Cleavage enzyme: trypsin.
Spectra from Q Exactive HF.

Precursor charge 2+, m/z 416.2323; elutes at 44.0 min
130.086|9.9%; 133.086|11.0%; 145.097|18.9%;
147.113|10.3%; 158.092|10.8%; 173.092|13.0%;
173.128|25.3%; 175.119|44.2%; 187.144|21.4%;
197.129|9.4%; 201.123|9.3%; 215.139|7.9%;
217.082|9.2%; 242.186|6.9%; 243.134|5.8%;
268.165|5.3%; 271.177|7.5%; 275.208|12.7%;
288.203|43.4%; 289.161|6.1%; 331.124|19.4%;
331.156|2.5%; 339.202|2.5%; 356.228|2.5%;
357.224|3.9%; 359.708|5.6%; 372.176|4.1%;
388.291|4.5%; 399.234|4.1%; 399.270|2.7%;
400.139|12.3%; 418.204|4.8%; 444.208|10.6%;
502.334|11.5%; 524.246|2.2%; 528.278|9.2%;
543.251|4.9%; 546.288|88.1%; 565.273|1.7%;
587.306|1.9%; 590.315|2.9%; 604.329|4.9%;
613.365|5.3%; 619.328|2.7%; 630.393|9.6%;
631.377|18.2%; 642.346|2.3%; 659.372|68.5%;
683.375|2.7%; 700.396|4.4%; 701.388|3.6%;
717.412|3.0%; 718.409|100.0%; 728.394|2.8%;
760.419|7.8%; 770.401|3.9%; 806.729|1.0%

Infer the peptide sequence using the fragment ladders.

From precursor m/z 416.2323 and charge 2+, the neutral mass comes to 830.450 Da.

y series (read from the C-terminus; start 19.018, water plus a proton):
y1 175.119: +156.101 = R
y2 288.203: +113.084 = L/I
y4 546.288: +258.085 = a gap consistent with E + E
y5 659.372: +113.084 = L/I
y6 760.419: +101.047 = T
Spacing between the final y ion and MH+: 71.04 = A

Result: ATL(258.085 Da)LR, incomplete where a mass is shown. L stands for leucine or isoleucine, which have the same mass.

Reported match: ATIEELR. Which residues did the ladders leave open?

- EE: calculated 258.085, observed 258.085
Total: 830.450 Da calculated, 830.450 Da from the precursor.

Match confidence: confident
Ion assignments:
a2: 145.10
y1-NH3: 158.09
b2: 173.09
y1: 175.12
int(TI-CO): 187.14
int(TI-H2O): 197.13
int(TI): 215.14
int(IE): 243.13
b3-H2O: 268.17
y2-NH3: 271.18
y2: 288.20
int(IEE): 372.18
y3-H2O: 399.23
y4-H2O: 528.28
y4: 546.29
y5-NH3: 642.35
y5: 659.37
y6: 760.42